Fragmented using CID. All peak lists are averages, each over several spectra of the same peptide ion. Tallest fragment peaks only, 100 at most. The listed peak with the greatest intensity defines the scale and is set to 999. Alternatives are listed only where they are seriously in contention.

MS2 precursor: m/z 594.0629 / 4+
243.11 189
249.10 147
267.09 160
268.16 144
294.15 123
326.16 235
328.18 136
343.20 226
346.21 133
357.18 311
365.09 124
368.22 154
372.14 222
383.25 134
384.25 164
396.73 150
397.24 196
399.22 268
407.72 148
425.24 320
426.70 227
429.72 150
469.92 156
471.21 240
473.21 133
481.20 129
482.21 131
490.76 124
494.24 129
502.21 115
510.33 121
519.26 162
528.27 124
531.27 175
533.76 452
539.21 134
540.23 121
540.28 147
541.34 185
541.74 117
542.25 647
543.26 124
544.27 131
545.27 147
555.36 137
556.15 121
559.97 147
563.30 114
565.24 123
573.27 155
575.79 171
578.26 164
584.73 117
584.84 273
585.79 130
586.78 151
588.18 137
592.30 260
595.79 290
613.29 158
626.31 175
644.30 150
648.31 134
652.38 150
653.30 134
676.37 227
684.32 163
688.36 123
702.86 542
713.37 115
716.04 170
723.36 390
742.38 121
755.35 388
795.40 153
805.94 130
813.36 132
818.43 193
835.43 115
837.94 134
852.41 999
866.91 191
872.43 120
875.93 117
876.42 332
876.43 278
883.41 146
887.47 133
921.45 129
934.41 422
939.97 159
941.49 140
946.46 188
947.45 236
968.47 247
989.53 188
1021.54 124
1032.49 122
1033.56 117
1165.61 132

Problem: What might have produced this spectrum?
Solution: IDPAVKDETPEVVKPAAAAVESH (confidence 99%)

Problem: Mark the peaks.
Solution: 243.11 y(2)+, 372.14 y(3)+, 471.21 y(4)+, 542.25 y(5)+, 613.29 y(6)+, 684.32 y(7)+, 755.35 y(8)+, 852.41 y(9)+, 426.70 y(9)++, 490.76 y(10)++, 540.28 y(11)++, 702.86 y(14)++, 326.16 b(3)+, 533.76 b(10)++, 866.91 y(17)-NH3++, 688.36 b(13)-H2O++, 872.43 b(17)-NH3++, 268.16 int PAV, 328.18 int EVV, 368.22 int KPAA, 425.24 int PEVV, 543.26 y(5)+ M+1

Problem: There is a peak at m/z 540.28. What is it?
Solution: m/z 540.28 is labelled y(11)++, which refers to the last 11 residues (VKPAAAAVESH), charge 2+.

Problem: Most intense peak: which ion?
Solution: The peak at m/z 852.41 is assigned to y(9)+, which represents the last 9 residues (PAAAAVESH), charge 1+.

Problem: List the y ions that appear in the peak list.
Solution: y2, y3, y4, y5, y6, y7, y8, y9, y10, y11 and y14.

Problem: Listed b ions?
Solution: b3 and b10.